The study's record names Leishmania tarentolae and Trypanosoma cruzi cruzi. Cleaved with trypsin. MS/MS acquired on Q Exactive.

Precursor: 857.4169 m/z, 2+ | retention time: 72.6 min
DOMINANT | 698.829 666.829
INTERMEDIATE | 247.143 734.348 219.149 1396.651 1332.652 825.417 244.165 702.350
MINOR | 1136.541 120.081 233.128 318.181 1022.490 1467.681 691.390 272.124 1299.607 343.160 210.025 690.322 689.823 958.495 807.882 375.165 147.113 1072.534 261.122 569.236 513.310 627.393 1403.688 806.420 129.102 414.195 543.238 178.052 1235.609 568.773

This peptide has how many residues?
The peptide has 15 residues.

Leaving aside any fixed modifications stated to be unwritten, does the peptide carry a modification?
Yes, the peptide bears oxidation on M13.

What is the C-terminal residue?
The residue is lysine (K).

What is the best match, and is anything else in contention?
VFAPYNSEDARGM(+15.99)IK, confident

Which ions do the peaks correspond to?
698.829 y12²⁺, 666.829 y12-CH4SO²⁺, 247.143 b2, 734.348 y13²⁺, 219.149 a2, 1396.651 y12, 1332.652 y12-CH4SO, 825.417 precursor-CH4SO²⁺, 702.350 y13-CH4SO²⁺, 1136.541 y10, 120.081 Imm-F, 233.128 internal PY-CO, 318.181 b3, 1022.490 y9, 1467.681 y13, 691.390 y6, 1299.607 y11, 690.322 y12-NH3²⁺, 689.823 y12-H2O²⁺, 958.495 y9-CH4SO, 807.882 y14²⁺, 375.165 internal PYN, 147.113 y1, 1072.534 y10-CH4SO, 261.122 internal PY, 627.393 y6-CH4SO, 1403.688 y13-CH4SO, 806.420 y7, 129.102 y1-H2O, 568.773 y10²⁺

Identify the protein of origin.
Pyruvate dehydrogenase E1 component subunit beta (C3747_20g79, A0A2V2XA32, Trypanosoma cruzi), residues 163 to 177; the same sequence is also encoded elsewhere (other genes: 2).

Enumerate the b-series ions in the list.
b2 and b3.